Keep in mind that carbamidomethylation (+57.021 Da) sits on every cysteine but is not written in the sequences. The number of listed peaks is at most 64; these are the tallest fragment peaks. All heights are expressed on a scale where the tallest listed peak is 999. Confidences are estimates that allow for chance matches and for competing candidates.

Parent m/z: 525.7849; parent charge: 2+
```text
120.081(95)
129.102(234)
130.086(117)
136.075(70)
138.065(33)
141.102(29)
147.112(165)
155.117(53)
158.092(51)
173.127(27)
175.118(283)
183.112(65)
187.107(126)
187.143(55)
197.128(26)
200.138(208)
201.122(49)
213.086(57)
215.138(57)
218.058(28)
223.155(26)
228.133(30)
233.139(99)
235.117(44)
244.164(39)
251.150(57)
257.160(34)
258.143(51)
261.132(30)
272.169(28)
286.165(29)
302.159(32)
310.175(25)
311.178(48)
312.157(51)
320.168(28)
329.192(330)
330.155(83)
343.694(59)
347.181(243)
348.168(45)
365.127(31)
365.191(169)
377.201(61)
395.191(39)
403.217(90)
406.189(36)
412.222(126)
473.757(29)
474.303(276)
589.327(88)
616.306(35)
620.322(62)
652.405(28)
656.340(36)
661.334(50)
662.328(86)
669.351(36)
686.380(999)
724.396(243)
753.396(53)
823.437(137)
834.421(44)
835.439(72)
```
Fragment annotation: y1 +R = 175.118, y4 +VTV = 474.303, y5 +D = 589.327, y6 +P = 686.380, y6(2+) = 343.694, y7 +H = 823.437, y7(2+) = 412.222, b2 +NL = 228.133, b3 +H = 365.191, y1-17 = 158.092, y2-17 = 257.160, y5-18(2+) = 286.165, y6-17 = 669.351, y7-18(2+) = 403.217, b3-18 = 347.181, b3-17 = 348.168, a2 = 200.138, VT-28 internal = 173.127, VT-18 internal = 183.112, VT internal = 201.122, PD internal = 213.086, LH-28 internal = 223.155, HP internal = 235.117, LH internal = 251.150
Candidate: NLHPDVTVR
Estimated confidence: very strong
Other contenders: none in contention
Calculated mass: 1049.5618 Da
Precursor error: -6.2 ppm
Matched intensity: 53%
Bonds covered: 5 of 8
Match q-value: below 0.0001
Source protein: S-phase kinase-associated protein 2 (Skp2, Q9Z0Z3)
Organism: Mus musculus
Precursor neutral mass: 1049.555 Da
Residues the ladder does not order: N1-L2, V6-V8

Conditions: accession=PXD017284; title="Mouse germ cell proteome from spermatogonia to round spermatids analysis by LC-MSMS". Sample species: Mus musculus. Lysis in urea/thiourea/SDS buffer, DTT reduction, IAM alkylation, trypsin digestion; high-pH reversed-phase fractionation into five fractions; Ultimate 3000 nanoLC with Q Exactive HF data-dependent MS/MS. Enzyme: trypsin. Mass spectrometer: Q Exactive HF. Fragmentation method: HCD.